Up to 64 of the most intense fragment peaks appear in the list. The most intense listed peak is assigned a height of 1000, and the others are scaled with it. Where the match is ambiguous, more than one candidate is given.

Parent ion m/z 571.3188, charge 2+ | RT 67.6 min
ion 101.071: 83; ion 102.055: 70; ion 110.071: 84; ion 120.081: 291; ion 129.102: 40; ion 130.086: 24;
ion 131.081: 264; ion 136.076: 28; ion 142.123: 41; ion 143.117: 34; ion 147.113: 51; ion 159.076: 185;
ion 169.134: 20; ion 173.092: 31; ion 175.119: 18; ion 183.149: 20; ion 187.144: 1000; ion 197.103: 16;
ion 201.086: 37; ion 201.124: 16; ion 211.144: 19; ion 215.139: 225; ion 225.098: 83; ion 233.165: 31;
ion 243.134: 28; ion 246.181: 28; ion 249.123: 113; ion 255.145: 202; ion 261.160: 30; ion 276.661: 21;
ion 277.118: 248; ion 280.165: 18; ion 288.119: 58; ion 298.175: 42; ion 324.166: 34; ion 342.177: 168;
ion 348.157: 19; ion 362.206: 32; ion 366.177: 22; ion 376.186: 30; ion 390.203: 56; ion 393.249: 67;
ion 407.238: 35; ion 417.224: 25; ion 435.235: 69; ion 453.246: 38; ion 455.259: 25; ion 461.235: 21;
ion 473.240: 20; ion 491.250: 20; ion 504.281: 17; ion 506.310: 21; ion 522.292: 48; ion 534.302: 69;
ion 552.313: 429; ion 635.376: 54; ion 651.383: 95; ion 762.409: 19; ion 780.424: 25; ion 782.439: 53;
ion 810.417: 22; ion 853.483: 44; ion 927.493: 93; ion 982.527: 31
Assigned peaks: y2 +HV (255.145) | y3 +S (342.177) | y4 +L (455.259) | y5 +P (552.313) | y5++ (276.661) | y6 +V (651.383) | y7 +E (780.424) | y8 +F (927.493) | b2 +TI (215.139) | b3 +F (362.206) | b4 +E (491.250) | y3-H2O (324.166) | y5-H2O (534.302) | y7-H2O (762.409) | b4-H2O (473.240) | b7-H2O (782.439) | a2 (187.144) | internal PL-CO (183.149) | internal SH-CO (197.103) | internal LS (201.124) | internal PL (211.144) | internal SH (225.098) | internal IF-CO (233.165) | internal FE-CO (249.123) | internal IF (261.160) | internal FE (277.118) | internal PLS-H2O (280.165) | internal PLS (298.175) | internal FEV (376.186) | internal IFE (390.203) | internal PLSH (435.235) | imm. E (102.055) | imm. H (110.071) | imm. F (120.081)
Sequence: TIFEVPLSHV, 0.99
Chemical formula: C54H84N12O15
Calculated monoisotopic mass: 1140.6179 Da
Precursor mass error: +4.5 ppm
Matched intensity: 72%
Backbone bonds with an ion: 7 of 9
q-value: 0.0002
From protein: FACT complex subunit Ssrp1 (Ssrp, Q05344)
Protein's organism: Drosophila melanogaster
Specificity: one end was not made by the enzyme
Order not fixed by the main ion series: T1-I2, H9-V10

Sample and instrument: The origin of the sample is Drosophila melanogaster. The peptides result from digestion with trypsin. The instrument in this experiment was Q Exactive; ions were fragmented by HCD.